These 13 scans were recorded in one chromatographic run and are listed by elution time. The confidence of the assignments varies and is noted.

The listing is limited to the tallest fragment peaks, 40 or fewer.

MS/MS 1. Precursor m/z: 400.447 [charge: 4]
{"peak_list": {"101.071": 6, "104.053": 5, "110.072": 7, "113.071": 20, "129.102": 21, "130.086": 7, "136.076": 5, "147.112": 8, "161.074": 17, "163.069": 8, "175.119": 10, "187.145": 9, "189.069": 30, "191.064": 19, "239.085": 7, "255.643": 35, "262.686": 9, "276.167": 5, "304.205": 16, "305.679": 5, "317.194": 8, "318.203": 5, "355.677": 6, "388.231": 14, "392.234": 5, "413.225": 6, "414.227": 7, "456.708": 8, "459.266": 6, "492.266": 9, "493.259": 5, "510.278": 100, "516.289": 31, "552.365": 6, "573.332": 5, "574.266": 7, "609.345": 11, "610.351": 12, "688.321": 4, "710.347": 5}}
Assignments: 147.11 is y1 +K, 710.35 is y5, 355.68 is y5++, 456.71 is y7++ +SD, 129.10 is y1-H2O, 130.09 is y1-NH3, 101.07 is a1, 136.08 is immonium Y
Top candidate: QIKDTTSDYDREK
Chance of being right: 90%
Other possibilities: -
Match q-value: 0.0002
Residues whose order the peaks leave open: Q1-T6, S7-D8, Y9-E12

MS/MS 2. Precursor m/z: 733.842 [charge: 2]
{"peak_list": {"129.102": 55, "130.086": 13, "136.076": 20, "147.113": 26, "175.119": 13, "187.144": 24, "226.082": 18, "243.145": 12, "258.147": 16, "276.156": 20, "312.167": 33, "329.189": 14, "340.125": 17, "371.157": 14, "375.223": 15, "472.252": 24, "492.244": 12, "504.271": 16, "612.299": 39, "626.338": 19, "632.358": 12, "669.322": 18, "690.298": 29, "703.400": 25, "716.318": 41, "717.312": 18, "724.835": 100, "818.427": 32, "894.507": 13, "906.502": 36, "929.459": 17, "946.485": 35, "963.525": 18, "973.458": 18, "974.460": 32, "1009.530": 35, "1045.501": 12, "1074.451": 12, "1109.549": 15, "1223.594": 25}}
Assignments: 147.11 is y1 +K, 276.16 is y2 +E, 375.22 is y3 +V, 504.27 is y4 +E, 632.36 is y5 +K, 703.40 is y6 +A, 818.43 is y7 +D, 946.49 is y8 +Q, 1109.55 is y9 +Y, 1223.59 is y11 +GG, 612.30 is y11++, 669.32 is y12++ +N, 129.10 is y1-H2O, 130.09 is y1-NH3, 258.15 is y2-H2O, 929.46 is y8-NH3, 226.08 is b2-H2O, 340.13 is b4-H2O, 1074.45 is b10-H2O, 724.84 is p-H2O++, 136.08 is immonium Y
Top candidate: ENGGYQDAKEVEK
Chance of being right: 99%
Other possibilities: -
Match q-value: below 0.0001
Residues whose order the peaks leave open: none

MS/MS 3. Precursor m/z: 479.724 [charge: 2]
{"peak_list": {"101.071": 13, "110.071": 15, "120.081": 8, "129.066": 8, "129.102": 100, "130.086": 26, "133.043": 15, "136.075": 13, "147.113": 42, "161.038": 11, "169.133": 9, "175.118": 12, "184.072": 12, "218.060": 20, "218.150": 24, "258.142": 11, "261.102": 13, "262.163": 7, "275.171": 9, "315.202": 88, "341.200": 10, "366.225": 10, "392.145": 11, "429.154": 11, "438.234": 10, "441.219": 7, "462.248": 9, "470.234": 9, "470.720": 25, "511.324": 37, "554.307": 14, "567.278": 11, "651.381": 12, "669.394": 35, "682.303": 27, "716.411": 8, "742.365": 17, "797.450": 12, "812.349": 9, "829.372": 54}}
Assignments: 175.12 is y1 +R, 441.22 is y3 +EH, 554.31 is y4 +I, 742.37 is y6 +GM, 470.72 is p-H2O++, 110.07 is immonium H
Top candidate: DTGMIEHR
Chance of being right: 90%
Other possibilities: -
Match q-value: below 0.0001
Residues whose order the peaks leave open: D1-T2, G3-M4, E6-H7
Looks chimeric with: KFDEYQK (2+), giving 147.11 is y1, 275.17 is y2, 438.23 is y3, 567.28 is y4, 682.30 is y5, 829.37 is y6

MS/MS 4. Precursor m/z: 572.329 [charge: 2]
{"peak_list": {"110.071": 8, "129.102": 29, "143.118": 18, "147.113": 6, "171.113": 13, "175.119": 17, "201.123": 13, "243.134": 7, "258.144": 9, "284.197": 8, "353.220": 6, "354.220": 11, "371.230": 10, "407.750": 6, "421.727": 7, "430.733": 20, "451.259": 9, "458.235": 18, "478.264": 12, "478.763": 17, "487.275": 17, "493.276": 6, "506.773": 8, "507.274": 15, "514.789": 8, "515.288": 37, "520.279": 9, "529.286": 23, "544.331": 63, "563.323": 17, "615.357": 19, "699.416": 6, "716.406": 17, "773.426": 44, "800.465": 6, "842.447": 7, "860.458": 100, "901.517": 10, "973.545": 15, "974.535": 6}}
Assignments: 175.12 is y1 +R, 615.36 is y6, 716.41 is y7 +T, 773.43 is y8 +G, 860.46 is y9 +S, 430.73 is y9++, 973.55 is y10 +I, 487.28 is y10++, 171.11 is b2 +GL, 284.20 is b3 +I, 371.23 is b4 +S, 842.45 is y9-H2O, 421.73 is y9-H2O++, 478.26 is y10-H2O++, 478.76 is y10-NH3++, 353.22 is b4-H2O, 143.12 is a2, 563.32 is p-H2O++, 201.12 is internal-IS, 258.14 is internal-ISG
Top candidate: GLISGTAPSGKR
Chance of being right: 99%
Other possibilities: -
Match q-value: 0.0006
Residues whose order the peaks leave open: G1-L2, A7-K11

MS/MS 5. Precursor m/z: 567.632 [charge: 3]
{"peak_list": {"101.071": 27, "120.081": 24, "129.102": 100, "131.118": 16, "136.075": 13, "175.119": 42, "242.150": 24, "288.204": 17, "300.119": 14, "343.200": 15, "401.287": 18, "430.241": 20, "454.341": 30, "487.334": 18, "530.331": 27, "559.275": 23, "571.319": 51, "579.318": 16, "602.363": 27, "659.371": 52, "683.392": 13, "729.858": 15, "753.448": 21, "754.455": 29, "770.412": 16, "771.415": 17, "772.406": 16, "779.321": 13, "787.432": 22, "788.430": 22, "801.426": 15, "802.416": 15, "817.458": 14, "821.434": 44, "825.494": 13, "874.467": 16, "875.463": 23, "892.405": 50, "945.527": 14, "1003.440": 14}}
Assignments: 175.12 is y1 +R, 571.32 is y5, 801.43 is y7 +MV, 579.32 is b6, 136.08 is immonium Y
Top candidate: HATVVAYSAMVPEAVR
Chance of being right: 90%
Other possibilities: -
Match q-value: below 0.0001
Residues whose order the peaks leave open: H1-A6, Y7-A9, M10-V11, P12-V15
Looks chimeric with: KIVLPSDASQEELLR (3+), giving 288.20 is y2, 401.29 is y3, 454.34 is b4, 530.33 is y4, 659.37 is y5, 753.45 is b7, 787.43 is y6, 874.47 is y7

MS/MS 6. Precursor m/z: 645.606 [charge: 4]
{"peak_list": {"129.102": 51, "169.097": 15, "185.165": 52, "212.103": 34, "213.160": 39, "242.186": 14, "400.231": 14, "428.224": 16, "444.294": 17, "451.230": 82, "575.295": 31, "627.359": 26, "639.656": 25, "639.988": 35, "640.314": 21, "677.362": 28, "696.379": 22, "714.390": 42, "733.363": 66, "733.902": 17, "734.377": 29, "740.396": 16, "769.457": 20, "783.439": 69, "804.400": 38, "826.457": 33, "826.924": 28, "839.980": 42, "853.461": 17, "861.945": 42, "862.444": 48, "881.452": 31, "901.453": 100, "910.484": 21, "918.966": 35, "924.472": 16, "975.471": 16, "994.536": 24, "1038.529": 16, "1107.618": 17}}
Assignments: 428.22 is y4, 575.30 is y5 +F, 733.36 is y7 +SA, 804.40 is y8 +A, 901.45 is y9 +P, 451.23 is y9++, 213.16 is b2 +LV, 769.46 is b6, 783.44 is b14++, 839.98 is b15++ +I, 129.10 is y1-H2O, 185.17 is a2, 169.10 is internal-PA, 212.10 is internal-GPG, 242.19 is internal-LK
Top candidate: LVLKWEGPGLSKQEIPASAFSHGK
Chance of being right: 90%
Other possibilities: -
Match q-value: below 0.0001
Residues whose order the peaks leave open: L1-V2, L3-E6, G7-E14, S18-A19, S21-K24

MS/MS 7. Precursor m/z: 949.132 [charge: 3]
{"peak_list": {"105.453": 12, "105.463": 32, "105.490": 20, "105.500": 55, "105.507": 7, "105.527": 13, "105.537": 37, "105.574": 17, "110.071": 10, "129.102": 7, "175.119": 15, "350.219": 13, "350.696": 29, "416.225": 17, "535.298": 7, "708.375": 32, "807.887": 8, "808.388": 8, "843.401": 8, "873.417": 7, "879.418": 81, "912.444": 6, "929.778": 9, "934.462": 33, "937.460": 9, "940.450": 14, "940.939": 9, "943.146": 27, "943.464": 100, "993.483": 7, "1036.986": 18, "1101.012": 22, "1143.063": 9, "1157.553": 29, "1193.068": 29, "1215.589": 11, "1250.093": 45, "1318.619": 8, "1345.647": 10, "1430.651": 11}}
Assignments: 175.12 is y1 +R, 416.23 is y4 +PGS, 350.70 is y6++ +QR, 708.38 is y13++, 1430.65 is b13, 807.89 is b15++ +AL, 843.40 is b16++ +A, 943.46 is b18++ +SL, 1215.59 is b22++, 1143.06 is y21-NH3++, 934.46 is b18-H2O++, 110.07 is immonium H, 808.39 is b15++ 13C
Top candidate: TGFTHGAFRPENDALASLMEQRPGSR
Chance of being right: 90%
Other possibilities: -
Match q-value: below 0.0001
Residues whose order the peaks leave open: T1-D13, A14-L15, S17-L18, M19-E20, Q21-R22, P23-S25

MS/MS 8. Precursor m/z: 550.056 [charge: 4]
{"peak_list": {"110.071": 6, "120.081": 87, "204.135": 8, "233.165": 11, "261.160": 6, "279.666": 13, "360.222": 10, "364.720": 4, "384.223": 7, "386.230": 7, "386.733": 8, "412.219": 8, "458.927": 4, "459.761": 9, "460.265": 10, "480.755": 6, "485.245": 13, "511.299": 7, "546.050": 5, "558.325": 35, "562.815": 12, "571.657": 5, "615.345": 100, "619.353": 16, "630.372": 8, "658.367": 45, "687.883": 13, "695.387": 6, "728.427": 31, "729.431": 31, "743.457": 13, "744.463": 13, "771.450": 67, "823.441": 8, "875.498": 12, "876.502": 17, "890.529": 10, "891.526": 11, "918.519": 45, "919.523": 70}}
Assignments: 562.82 is y9++, 619.35 is y10++ +L, 687.88 is y11++ +H, 458.93 is y11+++, 571.66 is y14+++ +PLQ, 485.25 is b5, 695.39 is b7 +PL, 823.44 is b8 +Q, 412.22 is b8++, 480.76 is b9++ +H, 110.07 is immonium H, 120.08 is immonium F
Top candidate: RAAGEPLQHLLGVTEFFRR
Chance of being right: 90%
Other possibilities: -
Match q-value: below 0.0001
Residues whose order the peaks leave open: R1-E5, P6-L7, L11-R19
Looks chimeric with: RPIGSFLFLGPTGVGK (3+), giving 204.14 is y2, 360.22 is y4, 511.30 is b5, 558.33 is y6, 615.35 is y7, 658.37 is b6, 728.43 is y8, 771.45 is b7, 875.50 is y9, 918.52 is b8

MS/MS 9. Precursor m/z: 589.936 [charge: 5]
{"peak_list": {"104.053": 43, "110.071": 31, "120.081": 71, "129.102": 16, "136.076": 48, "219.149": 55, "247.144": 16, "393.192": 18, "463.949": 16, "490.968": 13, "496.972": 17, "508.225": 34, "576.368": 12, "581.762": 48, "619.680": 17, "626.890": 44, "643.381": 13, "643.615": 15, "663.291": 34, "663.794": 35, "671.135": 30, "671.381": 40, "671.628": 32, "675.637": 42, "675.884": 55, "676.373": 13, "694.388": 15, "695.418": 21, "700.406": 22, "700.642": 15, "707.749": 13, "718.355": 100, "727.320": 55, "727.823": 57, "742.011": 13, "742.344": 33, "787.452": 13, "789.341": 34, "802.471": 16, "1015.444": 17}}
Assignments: 576.37 is y10++, 626.89 is y11++ +T, 695.42 is y12++ +H, 463.95 is y12+++, 496.97 is y13+++ +V, 802.47 is y14++ +D, 707.75 is y19+++, 247.14 is b2 +FV, 219.15 is a2, 110.07 is immonium H, 120.08 is immonium F
Top candidate: FVEALHQHGPLLDVHTALAIPRELLR
Chance of being right: 90%
Other possibilities: -
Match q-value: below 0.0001
Residues whose order the peaks leave open: F1-V2, E3-Q7, H8-L12, A17-R26
Looks chimeric with: MGDEKDLLGAYFCGHPLDSMR (4+), giving 393.19 is y3, 718.36 is y6, 789.34 is b7, 1015.44 is y9

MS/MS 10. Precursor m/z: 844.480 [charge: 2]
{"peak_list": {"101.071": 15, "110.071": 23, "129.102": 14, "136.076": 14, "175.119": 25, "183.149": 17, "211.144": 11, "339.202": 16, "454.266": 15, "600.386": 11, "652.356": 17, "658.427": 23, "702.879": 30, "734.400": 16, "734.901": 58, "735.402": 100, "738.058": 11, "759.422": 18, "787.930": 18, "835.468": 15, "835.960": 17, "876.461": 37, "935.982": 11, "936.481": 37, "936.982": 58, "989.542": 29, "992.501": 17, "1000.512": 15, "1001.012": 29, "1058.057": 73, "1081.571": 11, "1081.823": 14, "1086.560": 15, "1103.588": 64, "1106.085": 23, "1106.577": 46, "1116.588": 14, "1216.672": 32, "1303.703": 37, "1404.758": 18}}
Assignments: 175.12 is y1 +R, 658.43 is y5, 876.46 is y7 +CD, 989.54 is y8 +L, 1103.59 is y9 +N, 1216.67 is y10 +L, 1303.70 is y11 +S, 652.36 is y11++, 1404.76 is y12 +T, 702.88 is y12++, 759.42 is y13++ +L, 787.93 is y14++ +G, 1086.56 is y9-NH3, 454.27 is b5-H2O, 835.47 is p-H2O++, 835.96 is p-NH3++
Top candidate: LGLTSLNLCDKLLER
Chance of being right: 90%
Other possibilities: -
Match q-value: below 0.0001
Residues whose order the peaks leave open: C9-D10, K11-E14

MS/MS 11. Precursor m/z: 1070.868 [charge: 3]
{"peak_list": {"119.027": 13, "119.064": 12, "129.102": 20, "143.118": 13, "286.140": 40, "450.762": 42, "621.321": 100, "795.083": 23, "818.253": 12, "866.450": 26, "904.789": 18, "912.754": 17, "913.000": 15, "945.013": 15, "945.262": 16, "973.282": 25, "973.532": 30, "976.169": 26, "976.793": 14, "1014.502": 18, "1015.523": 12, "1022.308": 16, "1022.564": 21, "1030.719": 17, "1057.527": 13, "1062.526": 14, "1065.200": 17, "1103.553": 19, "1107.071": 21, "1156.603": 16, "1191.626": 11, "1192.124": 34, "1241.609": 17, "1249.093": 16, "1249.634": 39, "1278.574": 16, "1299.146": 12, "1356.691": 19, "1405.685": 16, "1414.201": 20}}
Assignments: 450.76 is y7++, 1015.52 is y8 +D, 621.32 is y10++ +PE, 1356.69 is y11 +D, 1191.63 is y20++, 286.14 is b3 +GLD, 1278.57 is b23-NH3++, 143.12 is a2, 1065.20 is p-NH3+++
Top candidate: GLDVDDVDAVVNFELPRDPEDYVHRIGR
Chance of being right: 60%
Other possibilities: -

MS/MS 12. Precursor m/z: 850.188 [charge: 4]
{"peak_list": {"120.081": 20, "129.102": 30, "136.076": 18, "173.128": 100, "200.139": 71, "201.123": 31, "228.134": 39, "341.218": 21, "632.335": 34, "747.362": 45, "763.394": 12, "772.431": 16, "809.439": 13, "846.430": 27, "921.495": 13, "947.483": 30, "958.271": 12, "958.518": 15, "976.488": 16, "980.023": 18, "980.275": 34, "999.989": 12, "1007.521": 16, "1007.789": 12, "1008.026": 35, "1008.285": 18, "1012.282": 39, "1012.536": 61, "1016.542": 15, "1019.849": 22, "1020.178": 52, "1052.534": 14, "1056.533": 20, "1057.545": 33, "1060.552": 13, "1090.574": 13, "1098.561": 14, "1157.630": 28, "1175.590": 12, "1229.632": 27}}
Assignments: 632.34 is y6, 747.36 is y7 +D, 846.43 is y8 +V, 947.48 is y9 +T, 1175.59 is y11 +DL, 1019.85 is y27+++, 1057.55 is y28+++ +I, 228.13 is b2 +NL, 341.22 is b3 +I, 200.14 is a2, 120.08 is immonium F, 136.08 is immonium Y, 1020.18 is y27+++ 13C
Top candidate: NLIMNFQGLRFEKPGNYSIDLTVDGELASR
Chance of being right: 90%
Other possibilities: -
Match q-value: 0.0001
Residues whose order the peaks leave open: N1-L2, M4-I19, D20-L21, G25-R30

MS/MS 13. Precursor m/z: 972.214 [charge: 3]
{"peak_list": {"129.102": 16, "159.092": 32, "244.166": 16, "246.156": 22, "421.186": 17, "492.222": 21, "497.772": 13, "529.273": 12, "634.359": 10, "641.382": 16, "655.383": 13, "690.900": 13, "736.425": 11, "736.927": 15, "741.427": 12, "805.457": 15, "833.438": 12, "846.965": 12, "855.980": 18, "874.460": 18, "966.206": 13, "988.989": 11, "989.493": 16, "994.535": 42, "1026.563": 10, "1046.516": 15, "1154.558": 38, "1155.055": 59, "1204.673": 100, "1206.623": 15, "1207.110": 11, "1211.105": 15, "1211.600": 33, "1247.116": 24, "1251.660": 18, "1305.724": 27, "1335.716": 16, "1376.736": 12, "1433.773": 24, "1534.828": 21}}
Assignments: 994.54 is y8, 497.77 is y8++, 1204.67 is y10 +PL, 1305.72 is y11 +T, 1433.77 is y13 +GA, 1534.83 is y14 +T, 529.27 is b5, 1026.56 is b10, 655.38 is b13++ +LGL, 690.90 is b14++ +A, 741.43 is b15++ +T, 805.46 is b17++ +GA, 855.98 is b18++ +T, 846.97 is b18-H2O++, 966.21 is p-H2O+++
Top candidate: TRAAEGKNVVLGLATGATPLPFYAELVR
Chance of being right: 90%
Other possibilities: -
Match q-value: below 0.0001
Residues whose order the peaks leave open: T1-E5, G6-V10, L11-L13, G16-A17, P19-L20, P21-R28

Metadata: Source organism: Akkermansia muciniphila ATCC BAA-835. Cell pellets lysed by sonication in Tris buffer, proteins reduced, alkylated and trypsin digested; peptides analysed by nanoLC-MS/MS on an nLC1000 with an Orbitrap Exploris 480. Conditions of this sample: strain: MucT (ATCC BAA-835); material: cells; medium: basal medium; treatment: vehicle control; time: 12 h. Cleaved with trypsin. Acquired on Orbitrap Exploris 480 with HCD.